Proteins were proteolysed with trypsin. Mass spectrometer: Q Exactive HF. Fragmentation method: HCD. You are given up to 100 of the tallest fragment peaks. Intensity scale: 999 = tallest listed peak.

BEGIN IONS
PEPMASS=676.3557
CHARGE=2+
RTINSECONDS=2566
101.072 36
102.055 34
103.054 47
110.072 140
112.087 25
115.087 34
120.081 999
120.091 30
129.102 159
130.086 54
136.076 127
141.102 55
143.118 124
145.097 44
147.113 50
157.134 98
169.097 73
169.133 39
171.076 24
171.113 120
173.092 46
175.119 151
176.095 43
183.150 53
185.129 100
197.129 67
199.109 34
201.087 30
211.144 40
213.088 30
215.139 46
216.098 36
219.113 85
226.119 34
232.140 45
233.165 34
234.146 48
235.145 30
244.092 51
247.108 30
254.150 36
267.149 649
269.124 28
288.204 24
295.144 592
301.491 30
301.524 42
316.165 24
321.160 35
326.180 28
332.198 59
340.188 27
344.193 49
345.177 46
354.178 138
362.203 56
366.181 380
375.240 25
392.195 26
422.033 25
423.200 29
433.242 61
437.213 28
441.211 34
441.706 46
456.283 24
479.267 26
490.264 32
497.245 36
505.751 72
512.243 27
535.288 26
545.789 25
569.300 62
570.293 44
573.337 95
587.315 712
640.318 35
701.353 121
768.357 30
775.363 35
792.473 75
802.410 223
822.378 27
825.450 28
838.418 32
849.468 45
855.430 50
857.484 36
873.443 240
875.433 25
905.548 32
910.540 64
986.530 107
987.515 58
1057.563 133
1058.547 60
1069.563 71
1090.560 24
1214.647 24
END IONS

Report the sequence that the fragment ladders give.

Converting the precursor at m/z 676.3557 (2+) to neutral mass gives 1350.697 Da.

y ladder (C-terminus first), start = water + proton (19.018):
y1 147.113: +128.095 = K
y2 234.146: +87.033 = S
y3 362.203: +128.057 = Q
y4 433.242: +71.039 = A
y5 490.264: +57.022 = G
y6 587.315: +97.051 = P
y7 701.353: +114.038 = N
y8 802.410: +101.057 = T
y9 873.443: +71.033 = A
y10 986.530: +113.087 = L/I
y11 1057.563: +71.033 = A
How far from the last y ion to MH+? 294.14 = perhaps F + F

Here is the b series, read from the N-terminus and starting from a proton (1.007):
b2 295.144: +294.137 = perhaps F + F
b3 366.181: +71.037 = A
b4 479.267: +113.086 = L/I

Reading, N- to C-terminus: [294.137 Da]ALATNPGAQSK (unresolved stretches are given as masses). Read L as L or I.

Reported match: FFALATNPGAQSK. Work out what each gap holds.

294.137: FF, 294.137 by calculation
Calculated mass 1350.693 Da; observed 1350.697 Da.

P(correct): 99%
Fragment ions: 120.081 (imm. F); 587.315 (y(6)); 267.149 (a(2)); 295.144 (b(2)); 366.181 (b(3)); 873.443 (y(9)); 802.410 (y(8)); 129.102 (y(1)-H2O); 354.178 (int(PGAQ)); 1057.563 (y(11)); 701.353 (y(7)); 986.530 (y(10)); 185.129 (int(AL)); 157.134 (int(AL-CO)); 219.113 (int(FA)); 569.300 (y(6)-H2O); 433.242 (y(4)); 332.198 (int(FAL)); 362.203 (y(3)); 130.086 (y(1)-NH3); 147.113 (y(1)); 855.430 (y(9)-H2O); 344.193 (y(3)-H2O); 234.146 (y(2)); 173.092 (int(AT)); 345.177 (y(3)-NH3); 145.097 (int(AT-CO)); 570.293 (y(6)-NH3); 101.072 (imm. Q); 216.098 (int(TN)); 441.211 (int(PGAQS)); 226.119 (int(PGA)); 490.264 (y(5)); 269.124 (int(NPG)); 479.267 (b(4))